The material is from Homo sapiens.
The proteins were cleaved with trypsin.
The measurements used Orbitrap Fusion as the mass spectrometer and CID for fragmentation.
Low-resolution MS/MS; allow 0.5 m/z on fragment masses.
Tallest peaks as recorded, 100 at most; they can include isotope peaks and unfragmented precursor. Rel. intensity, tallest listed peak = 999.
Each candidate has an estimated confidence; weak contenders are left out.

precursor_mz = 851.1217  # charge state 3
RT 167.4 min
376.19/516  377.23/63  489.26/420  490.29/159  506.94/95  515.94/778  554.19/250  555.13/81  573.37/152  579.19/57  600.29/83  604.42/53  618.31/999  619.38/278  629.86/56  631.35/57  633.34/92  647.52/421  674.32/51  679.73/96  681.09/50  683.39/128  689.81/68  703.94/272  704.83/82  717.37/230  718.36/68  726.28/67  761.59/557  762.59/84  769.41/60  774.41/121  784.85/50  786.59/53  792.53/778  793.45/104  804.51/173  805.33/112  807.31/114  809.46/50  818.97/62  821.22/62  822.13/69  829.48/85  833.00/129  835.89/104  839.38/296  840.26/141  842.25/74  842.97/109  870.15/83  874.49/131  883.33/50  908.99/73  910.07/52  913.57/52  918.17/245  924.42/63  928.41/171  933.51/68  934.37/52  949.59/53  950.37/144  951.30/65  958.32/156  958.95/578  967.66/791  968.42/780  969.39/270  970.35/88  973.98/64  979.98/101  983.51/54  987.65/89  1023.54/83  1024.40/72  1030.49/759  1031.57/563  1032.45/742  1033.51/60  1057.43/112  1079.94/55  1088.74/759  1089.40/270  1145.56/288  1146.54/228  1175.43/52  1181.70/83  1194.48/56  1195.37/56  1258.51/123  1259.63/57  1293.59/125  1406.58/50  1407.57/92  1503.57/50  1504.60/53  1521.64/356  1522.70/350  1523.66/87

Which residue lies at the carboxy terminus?
Lysine, written K.

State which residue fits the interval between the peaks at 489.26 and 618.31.
The match is glutamate (E): gap 129.05, residue mass 129.04.

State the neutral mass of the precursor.
2550.343 Da [(m/z − 1.00728) × 3].

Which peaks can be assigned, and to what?
y1 (376.19), y1 13C (377.23), y2 (489.26), y2 13C (490.29), y7 2+ (515.94), y8 2+ (573.37), b5 (579.19), y3-H2O (600.29), y3 (618.31), y3 13C (619.38), y9 2+ (629.86), b11 2+ (647.52), y10 2+ (679.73), b12 2+ (703.94), y4 (717.37), y4 13C (718.36), b6 (726.28), b13 2+ (761.59), y12 2+ (792.53), y5 (804.51), y5 13C (805.33), b7 (839.38), b7 13C (840.26), b15 2+ (874.49), b16-H2O 2+ (908.99), y14 2+ (913.57), b16 2+ (918.17), y6 (933.51), y6 13C (934.37), b8-H2O (950.37), b17 2+ (967.66), y7 (1030.49), y7 13C (1031.57), b18 2+ (1032.45), b19 2+ (1088.74), y8 (1145.56), y8 13C (1146.54), b10 (1194.48), y9 (1258.51), y9 13C (1259.63), b11 (1293.59), b12 (1406.58), b13-NH3 (1504.60), b13 (1521.64), b13 13C (1522.70)

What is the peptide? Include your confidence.
EAHQLFLEPEVLDPESVELK(tmt) - near certain

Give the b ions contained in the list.
b5, b6, b7, b10, b11, b12, b13, b15, b16, b17, b18 and b19.

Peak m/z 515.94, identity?
At m/z 515.94 the ion is y7 2+, which denotes the last 7 residues (PESVELK), charge 2+.

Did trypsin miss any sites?
No.